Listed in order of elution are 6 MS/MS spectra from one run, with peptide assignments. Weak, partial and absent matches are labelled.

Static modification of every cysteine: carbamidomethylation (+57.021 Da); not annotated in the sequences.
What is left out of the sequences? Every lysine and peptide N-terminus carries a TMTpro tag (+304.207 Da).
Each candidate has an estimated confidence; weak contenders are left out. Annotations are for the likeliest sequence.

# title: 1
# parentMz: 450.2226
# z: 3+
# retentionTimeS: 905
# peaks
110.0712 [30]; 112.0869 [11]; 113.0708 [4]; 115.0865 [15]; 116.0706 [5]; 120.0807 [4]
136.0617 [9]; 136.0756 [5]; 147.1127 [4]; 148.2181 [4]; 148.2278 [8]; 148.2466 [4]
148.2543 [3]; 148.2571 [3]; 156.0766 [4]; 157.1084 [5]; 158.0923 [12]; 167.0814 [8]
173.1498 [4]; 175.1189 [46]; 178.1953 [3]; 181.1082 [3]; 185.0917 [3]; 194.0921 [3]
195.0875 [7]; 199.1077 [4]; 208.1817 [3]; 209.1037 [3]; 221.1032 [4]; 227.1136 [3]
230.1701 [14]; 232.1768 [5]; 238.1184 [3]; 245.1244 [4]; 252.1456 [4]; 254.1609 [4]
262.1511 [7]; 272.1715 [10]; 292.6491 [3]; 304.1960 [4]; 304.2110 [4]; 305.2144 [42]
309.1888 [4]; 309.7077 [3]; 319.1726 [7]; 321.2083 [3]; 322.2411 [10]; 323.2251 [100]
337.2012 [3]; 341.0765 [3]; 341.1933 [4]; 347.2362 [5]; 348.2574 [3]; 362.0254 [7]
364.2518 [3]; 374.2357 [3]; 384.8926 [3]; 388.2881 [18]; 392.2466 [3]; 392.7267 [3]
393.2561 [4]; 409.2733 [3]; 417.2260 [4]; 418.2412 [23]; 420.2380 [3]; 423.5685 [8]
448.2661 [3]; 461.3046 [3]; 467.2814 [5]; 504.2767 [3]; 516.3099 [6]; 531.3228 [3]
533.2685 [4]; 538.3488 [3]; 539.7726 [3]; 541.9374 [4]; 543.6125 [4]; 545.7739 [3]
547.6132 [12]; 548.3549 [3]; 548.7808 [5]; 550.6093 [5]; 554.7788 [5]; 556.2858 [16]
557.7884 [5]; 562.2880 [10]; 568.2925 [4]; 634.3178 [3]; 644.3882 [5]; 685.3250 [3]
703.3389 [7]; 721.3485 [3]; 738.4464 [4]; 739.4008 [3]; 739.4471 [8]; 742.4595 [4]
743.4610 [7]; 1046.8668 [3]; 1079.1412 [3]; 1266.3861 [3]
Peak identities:
175.1189: y1
262.1511: y2
319.1726: y3
418.2412: y4
533.2685: y5
634.3178: y6
392.2466: b1
157.1084: y1-H2O
158.0923: y1-NH3
245.1244: y2-NH3
703.3389: y7-H3PO4
531.3228: b2-NH3
309.1888: b3-H3PO4 2+
417.2260: b5-H3PO4 2+
364.2518: a1
112.0869: imm. R-NH3
305.2144: cleaved tag
Leading candidate: SRS[Phospho]TDVGSR (probable, 95%)
Modifications: phosphorylation on S3
Chemical formula: C44[13C]7H91N16[15N]2O22P
Calculated monoisotopic mass: 1347.6468 Da
Share of listed intensity explained: 26%
Source protein: Centrosomal protein of 170 kDa (CEP170, Q5SW79)
Position in protein: 994-1002

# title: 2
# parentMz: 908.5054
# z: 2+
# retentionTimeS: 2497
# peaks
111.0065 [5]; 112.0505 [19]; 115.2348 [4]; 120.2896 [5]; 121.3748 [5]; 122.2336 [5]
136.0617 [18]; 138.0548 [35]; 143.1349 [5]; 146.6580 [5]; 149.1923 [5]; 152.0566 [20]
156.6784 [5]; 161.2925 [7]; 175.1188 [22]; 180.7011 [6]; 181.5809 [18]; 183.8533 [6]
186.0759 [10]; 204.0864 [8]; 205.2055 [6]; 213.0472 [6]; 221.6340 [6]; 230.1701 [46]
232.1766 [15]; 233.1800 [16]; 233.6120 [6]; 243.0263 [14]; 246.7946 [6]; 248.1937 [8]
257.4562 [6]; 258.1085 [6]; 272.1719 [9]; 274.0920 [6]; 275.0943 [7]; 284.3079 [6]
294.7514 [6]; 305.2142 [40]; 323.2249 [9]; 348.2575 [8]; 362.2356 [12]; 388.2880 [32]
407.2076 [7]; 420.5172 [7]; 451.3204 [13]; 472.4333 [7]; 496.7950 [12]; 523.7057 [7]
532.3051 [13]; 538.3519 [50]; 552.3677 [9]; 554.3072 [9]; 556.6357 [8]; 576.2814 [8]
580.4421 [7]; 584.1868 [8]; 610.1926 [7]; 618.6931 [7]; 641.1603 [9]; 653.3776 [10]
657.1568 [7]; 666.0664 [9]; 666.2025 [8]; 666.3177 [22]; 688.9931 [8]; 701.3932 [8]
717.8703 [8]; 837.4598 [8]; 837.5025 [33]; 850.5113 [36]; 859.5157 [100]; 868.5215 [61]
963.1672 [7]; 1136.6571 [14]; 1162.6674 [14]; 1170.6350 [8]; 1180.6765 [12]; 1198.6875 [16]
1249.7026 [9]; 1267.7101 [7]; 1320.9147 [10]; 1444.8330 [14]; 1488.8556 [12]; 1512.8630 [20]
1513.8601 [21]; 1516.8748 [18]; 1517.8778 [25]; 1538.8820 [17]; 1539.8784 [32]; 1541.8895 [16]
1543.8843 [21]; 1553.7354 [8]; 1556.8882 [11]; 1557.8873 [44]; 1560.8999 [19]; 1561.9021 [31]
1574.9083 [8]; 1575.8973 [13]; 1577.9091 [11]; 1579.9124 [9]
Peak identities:
451.3204: y1
538.3519: y2
653.3776: y3
362.2356: b1
532.3051: b3-H3PO4
1180.6765: b6-H3PO4
1267.7101: b7-H3PO4
859.5157: precursor-H3PO4 2+
305.2142: cleaved tag
Leading candidate: GTS[Phospho]KTDSK (possible, 60%) / GT[Phospho]SKTDSK (unlikely, 25%) / GTSKT[Phospho]DSK (unlikely, 10%)
The site of the modification is ambiguous.
Source protein: Serine/arginine-rich splicing factor 10 (SRSF10, O75494)
Position in protein: 207-214

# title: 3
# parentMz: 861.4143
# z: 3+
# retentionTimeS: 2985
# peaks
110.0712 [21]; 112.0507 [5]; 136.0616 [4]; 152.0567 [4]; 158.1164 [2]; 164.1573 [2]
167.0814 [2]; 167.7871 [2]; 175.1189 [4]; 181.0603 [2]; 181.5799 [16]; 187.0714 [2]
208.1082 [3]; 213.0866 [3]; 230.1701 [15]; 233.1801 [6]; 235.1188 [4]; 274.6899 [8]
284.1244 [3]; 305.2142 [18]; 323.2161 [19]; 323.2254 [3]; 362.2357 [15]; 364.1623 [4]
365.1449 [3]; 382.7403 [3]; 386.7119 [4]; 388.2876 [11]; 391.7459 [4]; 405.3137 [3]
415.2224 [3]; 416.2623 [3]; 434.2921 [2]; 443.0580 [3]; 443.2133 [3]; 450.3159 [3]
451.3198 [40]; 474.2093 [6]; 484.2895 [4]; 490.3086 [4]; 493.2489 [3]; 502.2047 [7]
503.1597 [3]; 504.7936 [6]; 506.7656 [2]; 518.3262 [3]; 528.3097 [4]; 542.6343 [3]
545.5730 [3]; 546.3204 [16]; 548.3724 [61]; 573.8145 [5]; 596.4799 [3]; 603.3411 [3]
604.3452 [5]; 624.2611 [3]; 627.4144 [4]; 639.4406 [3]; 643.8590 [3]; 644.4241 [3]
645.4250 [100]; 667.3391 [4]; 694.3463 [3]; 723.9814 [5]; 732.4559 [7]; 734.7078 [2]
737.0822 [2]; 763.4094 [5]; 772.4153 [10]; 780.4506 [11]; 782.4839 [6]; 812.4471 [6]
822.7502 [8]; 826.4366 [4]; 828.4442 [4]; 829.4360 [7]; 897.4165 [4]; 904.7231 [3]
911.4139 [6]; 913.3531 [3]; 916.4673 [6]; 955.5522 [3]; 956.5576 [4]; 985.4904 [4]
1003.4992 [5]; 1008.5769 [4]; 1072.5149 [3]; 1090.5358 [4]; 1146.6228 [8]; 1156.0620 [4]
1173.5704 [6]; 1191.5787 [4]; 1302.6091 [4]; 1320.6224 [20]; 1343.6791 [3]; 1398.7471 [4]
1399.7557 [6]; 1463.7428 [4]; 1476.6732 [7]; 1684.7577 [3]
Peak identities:
451.3198: y1
548.3724: y2
274.6899: y2 2+
645.4250: y3
323.2161: y3 2+
782.4839: y4
391.7459: y4 2+
1008.5769: y6
504.7936: y6 2+
362.2357: b1
546.3204: b3
772.4153: b5
829.4360: b6
916.4673: b7
1003.4992: b8
1090.5358: b9
1191.5787: b10
1320.6224: b11
434.2921: y1-NH3
627.4144: y3-H2O
528.3097: b3-H2O
985.4904: b8-H2O
1072.5149: b9-H2O
1173.5704: b10-H2O
1302.6091: b11-H2O
1476.6732: b13-H3PO4
518.3262: a3
187.0714: int(EG)
235.1188: int(HP)
284.1244: int(PEG)
364.1623: int(PEH)
110.0712: imm. H
305.2142: cleaved tag
Leading candidate: GPSPEGSSSTESS[Phospho]PEHPPK (likely, 80%) / GPSPEGSSSTES[Phospho]SPEHPPK (unlikely, 20%)
The site of the modification is ambiguous.
Source protein: Serine/arginine repetitive matrix protein 2 (SRRM2, Q9UQ35)
Position in protein: 1646-1664

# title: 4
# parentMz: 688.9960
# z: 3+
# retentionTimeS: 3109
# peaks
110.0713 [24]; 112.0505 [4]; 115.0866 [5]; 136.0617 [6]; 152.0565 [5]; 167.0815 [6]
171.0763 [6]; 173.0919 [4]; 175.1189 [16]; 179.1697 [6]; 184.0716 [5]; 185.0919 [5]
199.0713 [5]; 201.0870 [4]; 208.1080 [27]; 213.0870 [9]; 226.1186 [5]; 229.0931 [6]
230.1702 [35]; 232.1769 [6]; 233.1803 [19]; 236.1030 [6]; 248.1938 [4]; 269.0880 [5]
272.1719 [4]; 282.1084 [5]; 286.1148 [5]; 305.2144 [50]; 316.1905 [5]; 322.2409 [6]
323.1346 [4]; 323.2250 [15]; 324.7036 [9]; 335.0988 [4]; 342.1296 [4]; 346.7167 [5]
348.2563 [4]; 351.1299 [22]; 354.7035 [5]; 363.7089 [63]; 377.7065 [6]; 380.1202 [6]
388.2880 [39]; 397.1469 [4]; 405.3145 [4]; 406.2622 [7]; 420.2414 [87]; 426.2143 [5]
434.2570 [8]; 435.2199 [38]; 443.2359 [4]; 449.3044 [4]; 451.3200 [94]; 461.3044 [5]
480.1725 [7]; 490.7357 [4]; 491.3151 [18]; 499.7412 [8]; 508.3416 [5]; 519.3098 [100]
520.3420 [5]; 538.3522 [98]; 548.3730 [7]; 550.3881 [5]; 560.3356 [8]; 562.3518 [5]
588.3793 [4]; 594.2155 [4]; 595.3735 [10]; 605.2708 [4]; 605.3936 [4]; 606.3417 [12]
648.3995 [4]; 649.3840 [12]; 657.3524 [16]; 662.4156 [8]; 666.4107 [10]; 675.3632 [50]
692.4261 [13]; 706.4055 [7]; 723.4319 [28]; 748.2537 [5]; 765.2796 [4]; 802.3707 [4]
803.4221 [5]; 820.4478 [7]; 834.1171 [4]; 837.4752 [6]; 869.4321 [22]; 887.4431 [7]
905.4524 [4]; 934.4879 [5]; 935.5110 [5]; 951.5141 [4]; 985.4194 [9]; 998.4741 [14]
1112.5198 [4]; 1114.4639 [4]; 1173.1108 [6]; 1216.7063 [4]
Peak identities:
451.3200: y1
538.3522: y2
666.4107: y3
723.4319: y4
837.4752: y5
951.5141: y6
420.2414: b1
519.3098: b2
606.3417: b3
985.4194: b6
1114.4639: b7
520.3420: y2-H2O
648.3995: y3-H2O
649.3840: y3-NH3
324.7036: y3-H2O 2+
706.4055: y4-NH3
820.4478: y5-NH3
934.4879: y6-NH3
675.3632: b4-H3PO4
887.4431: b6-H3PO4
491.3151: a2
185.0919: int(PD-CO)
213.0870: int(PD)
229.0931: int(NN)
286.1148: int(NNG)
342.1296: int(PDE)
305.2144: cleaved tag
Leading candidate: DVSS[Phospho]PDENNGQSK (confident, 99%)
Modifications: phosphorylation on S4
Chemical formula: C69[13C]14H136N19[15N]4O35P
Calculated monoisotopic mass: 2063.9658 Da
Share of listed intensity explained: 49%
Source protein: Zinc finger and BTB domain-containing protein 14 (ZBTB14, O43829)
Position in protein: 129-141

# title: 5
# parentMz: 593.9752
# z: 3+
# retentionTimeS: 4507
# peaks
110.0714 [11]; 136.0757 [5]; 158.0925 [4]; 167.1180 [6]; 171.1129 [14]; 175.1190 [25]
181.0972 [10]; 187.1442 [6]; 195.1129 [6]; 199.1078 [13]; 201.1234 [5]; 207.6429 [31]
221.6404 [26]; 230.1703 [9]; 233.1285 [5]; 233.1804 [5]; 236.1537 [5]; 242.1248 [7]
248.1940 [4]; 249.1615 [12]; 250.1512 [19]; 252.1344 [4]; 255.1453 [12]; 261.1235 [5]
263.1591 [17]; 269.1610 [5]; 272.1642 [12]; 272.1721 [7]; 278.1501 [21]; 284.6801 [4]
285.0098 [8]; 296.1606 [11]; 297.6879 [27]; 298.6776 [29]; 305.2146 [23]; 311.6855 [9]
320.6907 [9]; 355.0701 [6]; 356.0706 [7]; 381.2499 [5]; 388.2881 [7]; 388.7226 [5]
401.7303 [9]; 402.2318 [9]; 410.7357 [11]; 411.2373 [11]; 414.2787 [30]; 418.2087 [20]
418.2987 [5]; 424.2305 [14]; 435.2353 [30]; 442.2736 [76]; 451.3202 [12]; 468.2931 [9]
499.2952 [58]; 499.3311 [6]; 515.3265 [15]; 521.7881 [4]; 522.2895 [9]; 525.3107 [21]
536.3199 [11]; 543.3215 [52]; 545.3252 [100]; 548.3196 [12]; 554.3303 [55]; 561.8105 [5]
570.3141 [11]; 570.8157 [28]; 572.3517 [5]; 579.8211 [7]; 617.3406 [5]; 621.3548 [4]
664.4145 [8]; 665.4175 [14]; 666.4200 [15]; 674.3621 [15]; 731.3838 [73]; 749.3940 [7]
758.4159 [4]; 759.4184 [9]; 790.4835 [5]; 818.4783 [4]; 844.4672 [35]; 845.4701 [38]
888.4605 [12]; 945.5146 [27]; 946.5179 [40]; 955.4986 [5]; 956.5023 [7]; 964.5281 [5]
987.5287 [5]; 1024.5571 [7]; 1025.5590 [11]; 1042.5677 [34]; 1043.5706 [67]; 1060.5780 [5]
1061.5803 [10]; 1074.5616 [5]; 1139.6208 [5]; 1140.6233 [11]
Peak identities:
175.1190: y1
435.2353: y3
548.3196: y4
442.2736: b1
221.6404: b1 2+
543.3215: b2
272.1642: b2 2+
320.6907: b3 2+
158.0925: y1-NH3
418.2087: y3-NH3
617.3406: y5-H3PO4
674.3621: y6-H3PO4
731.3838: y7-H3PO4
844.4672: y8-H3PO4
945.5146: y9-H3PO4
1042.5677: y10-H3PO4
521.7881: y10-H3PO4 2+
1139.6208: y11-H3PO4
570.3141: y11-H3PO4 2+
525.3107: b2-H2O
263.1591: b2-H2O 2+
311.6855: b3-H2O 2+
410.7357: b5-H2O 2+
414.2787: a1
515.3265: a2
278.1501: int(TPP-H2O)
296.1606: int(TPP)
110.0714: imm. H
136.0757: imm. Y
305.2146: cleaved tag
411.2373: b5-H2O 2+ iso1
Leading candidate: HTPPTIGGS[Phospho]LPYR (confident, 99%)
Modifications: phosphorylation on S9
Chemical formula: C71[13C]7H124N19[15N]2O24P
Calculated monoisotopic mass: 1778.9041 Da
Share of listed intensity explained: 42%
Source protein: Abl interactor 2 (ABI2, Q9NYB9)
Position in protein: 360-372

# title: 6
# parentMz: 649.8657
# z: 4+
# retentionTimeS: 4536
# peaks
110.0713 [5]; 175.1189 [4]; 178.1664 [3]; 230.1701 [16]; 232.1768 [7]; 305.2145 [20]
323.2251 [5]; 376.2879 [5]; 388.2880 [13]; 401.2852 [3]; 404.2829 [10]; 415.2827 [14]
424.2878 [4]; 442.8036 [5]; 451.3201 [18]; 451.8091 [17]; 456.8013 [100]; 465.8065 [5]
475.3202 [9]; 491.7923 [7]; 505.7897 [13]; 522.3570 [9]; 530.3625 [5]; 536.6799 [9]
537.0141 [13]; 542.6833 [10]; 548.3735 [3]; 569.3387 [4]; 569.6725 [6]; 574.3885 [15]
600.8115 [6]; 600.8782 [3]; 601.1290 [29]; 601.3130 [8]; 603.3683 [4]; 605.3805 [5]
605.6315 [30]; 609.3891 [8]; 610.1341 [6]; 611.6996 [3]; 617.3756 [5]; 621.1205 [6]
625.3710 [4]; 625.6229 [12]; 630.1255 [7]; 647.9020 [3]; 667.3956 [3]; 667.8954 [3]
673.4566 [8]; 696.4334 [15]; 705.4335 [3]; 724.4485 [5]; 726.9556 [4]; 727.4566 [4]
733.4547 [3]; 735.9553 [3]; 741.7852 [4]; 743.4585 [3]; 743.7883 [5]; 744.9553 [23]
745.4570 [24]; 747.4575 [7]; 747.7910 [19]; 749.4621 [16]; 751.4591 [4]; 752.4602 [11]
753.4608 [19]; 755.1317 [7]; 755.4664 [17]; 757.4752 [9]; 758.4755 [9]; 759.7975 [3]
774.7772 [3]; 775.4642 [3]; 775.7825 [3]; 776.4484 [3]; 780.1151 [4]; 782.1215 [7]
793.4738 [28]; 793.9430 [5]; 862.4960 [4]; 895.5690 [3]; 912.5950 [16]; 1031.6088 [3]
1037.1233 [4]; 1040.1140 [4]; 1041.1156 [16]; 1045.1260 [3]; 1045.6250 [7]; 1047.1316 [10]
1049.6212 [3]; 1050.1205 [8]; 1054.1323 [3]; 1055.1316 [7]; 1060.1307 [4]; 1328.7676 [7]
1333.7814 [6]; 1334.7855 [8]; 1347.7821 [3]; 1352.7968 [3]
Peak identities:
451.3201: y1
522.3570: y2
609.3891: y3
793.4738: y5
793.9430: y9 2+
404.2829: b1
475.3202: b2
574.3885: b3
673.4566: b4
415.2827: b5 2+
505.7897: b6 2+
775.4642: y5-H2O
776.4484: y5-NH3
862.4960: y6-H3PO4
647.9020: y7-H3PO4 2+
744.9553: y9-H3PO4 2+
912.5950: b6-H3PO4
456.8013: b6-H3PO4 2+
376.2879: a1
625.3710: precursor-H3PO4 4+
305.2145: cleaved tag
625.6229: precursor-H3PO4 4+ iso1
745.4570: y9-H3PO4 2+ iso1
Leading candidate: VAVVRT[Phospho]PPKS[Phospho]PSSAK (confident, 99%)
Modifications: phosphorylation on T6 and phosphorylation on S10
Chemical formula: C91[13C]21H195N23[15N]6O35P2
Calculated monoisotopic mass: 2595.4372 Da
Share of listed intensity explained: 39%
Source protein: Microtubule-associated protein tau (MAPT, P10636)
Position in protein: 543-557

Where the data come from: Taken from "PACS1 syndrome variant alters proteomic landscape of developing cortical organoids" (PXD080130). Sampled organism(s): Homo sapiens. Experimental condition: material: cortical organoids. Digested with trypsin. Peptides were fragmented with HCD and the spectra were recorded on Orbitrap Fusion Lumos.